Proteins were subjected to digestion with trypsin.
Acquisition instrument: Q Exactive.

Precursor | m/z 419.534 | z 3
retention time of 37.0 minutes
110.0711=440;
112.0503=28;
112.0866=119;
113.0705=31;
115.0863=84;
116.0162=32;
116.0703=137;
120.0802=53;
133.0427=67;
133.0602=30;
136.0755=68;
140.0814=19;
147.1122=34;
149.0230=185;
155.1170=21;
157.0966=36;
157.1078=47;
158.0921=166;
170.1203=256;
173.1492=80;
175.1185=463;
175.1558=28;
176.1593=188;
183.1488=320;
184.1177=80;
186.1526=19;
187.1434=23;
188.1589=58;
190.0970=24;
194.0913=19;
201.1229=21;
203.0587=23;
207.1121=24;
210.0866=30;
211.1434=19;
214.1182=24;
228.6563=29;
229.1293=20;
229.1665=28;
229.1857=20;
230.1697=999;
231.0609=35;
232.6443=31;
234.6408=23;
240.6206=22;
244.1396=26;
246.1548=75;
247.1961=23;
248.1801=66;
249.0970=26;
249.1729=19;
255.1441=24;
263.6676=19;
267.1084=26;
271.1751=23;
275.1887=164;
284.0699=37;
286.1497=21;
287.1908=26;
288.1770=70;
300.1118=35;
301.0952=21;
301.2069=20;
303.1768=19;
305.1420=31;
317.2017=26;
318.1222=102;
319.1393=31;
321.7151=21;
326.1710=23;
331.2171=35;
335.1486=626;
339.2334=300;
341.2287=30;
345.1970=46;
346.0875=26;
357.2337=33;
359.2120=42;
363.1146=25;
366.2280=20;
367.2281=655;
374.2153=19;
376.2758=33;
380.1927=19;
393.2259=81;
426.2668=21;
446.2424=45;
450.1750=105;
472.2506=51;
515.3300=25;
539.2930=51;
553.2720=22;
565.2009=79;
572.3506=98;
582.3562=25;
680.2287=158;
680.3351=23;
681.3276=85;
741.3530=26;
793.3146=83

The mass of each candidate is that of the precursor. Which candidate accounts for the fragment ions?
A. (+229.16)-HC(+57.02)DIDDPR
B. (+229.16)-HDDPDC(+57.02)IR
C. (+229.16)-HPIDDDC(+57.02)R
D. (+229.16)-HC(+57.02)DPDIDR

Answer: C
b and y ion matches: 3 for A, 3 for B, 9 for C and 3 for D.

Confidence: 0.99
Assigned peaks:
immonium H 110.07
immonium R-17 112.09
immonium C(cam) 133.04
y1-18 157.11
y1-17 158.09
y1 175.12
b1^2 184.12
tag ion 230.17
b2^2 232.64
y2-17 318.12
internal PID 326.17
y2 335.15
a1 339.23
internal DDD 346.09
b1 367.23
y3 450.18
y4 565.20
y5 680.23
y6 793.31